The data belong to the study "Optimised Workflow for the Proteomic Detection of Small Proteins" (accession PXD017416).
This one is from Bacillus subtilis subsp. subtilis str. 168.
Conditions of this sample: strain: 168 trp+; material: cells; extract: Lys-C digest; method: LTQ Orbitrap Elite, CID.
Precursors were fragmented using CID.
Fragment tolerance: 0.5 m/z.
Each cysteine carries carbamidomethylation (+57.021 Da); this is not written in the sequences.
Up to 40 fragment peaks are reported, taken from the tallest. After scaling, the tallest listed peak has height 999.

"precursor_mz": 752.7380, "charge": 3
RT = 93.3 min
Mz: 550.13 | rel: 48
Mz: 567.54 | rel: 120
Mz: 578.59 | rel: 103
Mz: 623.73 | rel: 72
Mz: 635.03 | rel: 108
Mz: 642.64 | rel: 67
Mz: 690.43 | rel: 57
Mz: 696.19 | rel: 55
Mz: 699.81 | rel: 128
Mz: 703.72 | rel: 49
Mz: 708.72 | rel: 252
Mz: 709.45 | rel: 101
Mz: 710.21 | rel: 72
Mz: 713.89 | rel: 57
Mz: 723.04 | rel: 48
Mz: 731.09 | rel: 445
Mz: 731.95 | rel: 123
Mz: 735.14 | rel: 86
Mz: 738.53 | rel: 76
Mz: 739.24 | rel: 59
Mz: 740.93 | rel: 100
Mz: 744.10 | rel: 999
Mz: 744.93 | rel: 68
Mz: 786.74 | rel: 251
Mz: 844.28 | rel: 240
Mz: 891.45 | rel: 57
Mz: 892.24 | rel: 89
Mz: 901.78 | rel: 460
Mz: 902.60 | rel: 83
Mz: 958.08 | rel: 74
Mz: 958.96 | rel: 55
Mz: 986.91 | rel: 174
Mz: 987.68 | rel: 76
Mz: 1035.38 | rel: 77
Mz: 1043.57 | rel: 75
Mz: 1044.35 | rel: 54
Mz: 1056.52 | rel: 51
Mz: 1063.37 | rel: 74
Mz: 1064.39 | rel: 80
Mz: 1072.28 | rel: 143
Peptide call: IGNGLDDGVFLGPVIREDNKK
Certainty: 99%
Modifications: none
Intensity explained: 35%
Cleavages seen: 10 of 20
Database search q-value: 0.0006
Order not shown by the fragments: G8-V9, G12-K21
Identified fragments: 578.59 = y10++ | 635.03 = y11++ | 708.72 = y12++ | 786.74 = y14++ | 844.28 = y15++ | 901.78 = y16++ | 958.08 = y17++ | 986.91 = y18++ | 1043.57 = y19++ | 1072.28 = y20++